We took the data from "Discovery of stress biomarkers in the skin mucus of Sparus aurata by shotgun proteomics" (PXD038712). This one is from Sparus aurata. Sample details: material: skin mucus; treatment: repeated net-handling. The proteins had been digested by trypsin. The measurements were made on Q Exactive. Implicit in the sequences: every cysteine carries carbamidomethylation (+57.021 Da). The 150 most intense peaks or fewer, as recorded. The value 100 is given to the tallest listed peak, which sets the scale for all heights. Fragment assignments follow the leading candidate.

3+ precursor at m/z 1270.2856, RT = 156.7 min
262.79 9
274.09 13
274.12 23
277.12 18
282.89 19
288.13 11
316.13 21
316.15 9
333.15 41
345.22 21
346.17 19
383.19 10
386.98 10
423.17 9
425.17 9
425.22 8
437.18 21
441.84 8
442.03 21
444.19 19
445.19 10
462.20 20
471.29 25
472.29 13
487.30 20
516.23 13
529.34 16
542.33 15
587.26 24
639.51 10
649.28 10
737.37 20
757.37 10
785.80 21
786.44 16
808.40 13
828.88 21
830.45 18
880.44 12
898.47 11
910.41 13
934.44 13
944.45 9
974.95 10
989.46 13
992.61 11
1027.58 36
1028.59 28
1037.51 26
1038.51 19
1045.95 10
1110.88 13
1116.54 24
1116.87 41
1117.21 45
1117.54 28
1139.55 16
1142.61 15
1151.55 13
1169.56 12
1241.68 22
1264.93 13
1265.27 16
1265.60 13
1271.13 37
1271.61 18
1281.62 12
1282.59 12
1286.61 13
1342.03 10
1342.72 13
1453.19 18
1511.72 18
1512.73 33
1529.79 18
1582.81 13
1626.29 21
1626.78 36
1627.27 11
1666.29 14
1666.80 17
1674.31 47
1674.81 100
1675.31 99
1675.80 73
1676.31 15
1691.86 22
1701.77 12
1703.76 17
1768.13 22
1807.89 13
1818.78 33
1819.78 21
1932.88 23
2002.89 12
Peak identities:
345.22: y3+
529.34: y5+
786.44: y7+
1027.58: y9+
1142.61: y10+
1241.68: y11+
1342.72: y12+
1691.86: y14+
1453.19: y24++
1674.31: y28++
333.15: b3+
462.20: b4+
2002.89: b17+
316.13: b3-NH3+
444.19: b4-H2O+
316.15: TVD internal
346.17: PTF internal
445.19: b4-H2O+ isotope
1028.59: y9+ isotope
1674.81: y28++ isotope
1675.31: y28++ 2nd isotope
1675.80: y28++ 3rd isotope
Call: QGFEPPTFTGWFLGWNHDYWTVDQLEQAIGRL
Match confidence: 0.90
Modified residues: none; Molecular formula: C180H246N44O49; Monoisotopic mass: 3807.8110 Da; Error: +6.3 ppm; Intensity explained: 35%; Cleavages seen: 12 of 31; From protein: Gelsolin (GSN, A0A671U3D8); Protein's organism: Sparus aurata; Measured neutral mass: 3807.835 Da; Residues whose order the peaks leave open: Q1-F3, P5-F8, T9-H17, Y19-W20, Q24-L25, E26-Q27, A28-I29, G30-L32